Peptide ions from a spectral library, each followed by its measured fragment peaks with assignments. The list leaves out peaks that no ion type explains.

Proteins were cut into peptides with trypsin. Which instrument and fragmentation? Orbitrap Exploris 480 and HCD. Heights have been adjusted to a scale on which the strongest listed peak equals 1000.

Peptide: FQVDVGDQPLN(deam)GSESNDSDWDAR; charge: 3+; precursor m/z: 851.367
101.0711[183] "immonium Q"
120.0808[1000] "immonium F"
175.1192[242] "y1"
246.1561[377] "y2"
276.1349[406] "b2"
490.2326[171] "b4"
547.2620[271] "y4"
572.2720[189] "b5-NH3"
589.3002[225] "b5"
749.3202[274] "y6"
832.3434[407] "y15++"
864.3481[208] "y7"
889.4037[479] "b8"
978.4048[180] "y8"
1065.4207[502] "y9"
1453.5428[586] "y13"
Match probability: 0.95